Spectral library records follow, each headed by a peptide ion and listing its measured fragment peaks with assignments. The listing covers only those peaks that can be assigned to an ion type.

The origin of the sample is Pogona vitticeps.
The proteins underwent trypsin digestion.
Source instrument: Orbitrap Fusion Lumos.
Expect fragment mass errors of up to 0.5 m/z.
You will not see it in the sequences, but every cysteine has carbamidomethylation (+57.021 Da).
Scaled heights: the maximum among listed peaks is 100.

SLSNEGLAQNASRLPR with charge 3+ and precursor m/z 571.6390
173.30: 19 = a2
201.24: 6 = b2
506.87: 11 = y9++
563.17: 9 = y10++
591.93: 19 = y11++
713.67: 24 = y13++
748.33: 13 = y14-H2O++ or y14-NH3++
757.20: 100 = y14++
Estimated probability: 0.99

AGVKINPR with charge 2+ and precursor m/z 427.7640
175.13: 6 = y1
228.17: 8 = b3
255.14: 7 = y2-NH3
272.20: 11 = y2
314.22: 44 = y5++
338.28: 2 = b4-H2O
356.32: 6 = b4
363.92: 17 = y6++
369.20: 5 = y3-NH3
386.31: 33 = y3
387.21: 3 = y3 iso1
392.42: 36 = y7++
451.35: 3 = b5-H2O
469.35: 8 = b5
499.35: 100 = y4
566.44: 2 = b6-NH3
583.34: 7 = b6
610.41: 5 = y5-NH3
627.44: 89 = y5
726.49: 11 = y6
783.49: 8 = y7
Estimated probability: 0.99

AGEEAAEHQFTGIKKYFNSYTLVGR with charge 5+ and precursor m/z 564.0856
232.33: 15 = y2
331.43: 38 = y3
444.46: 46 = y4
545.55: 100 = y5
708.44: 28 = y6
738.73: 16 = y12++
795.42: 22 = b8 or y7
823.70: 13 = y14++
854.03: 33 = y22+++
874.27: 13 = y15++
Estimated probability: 0.99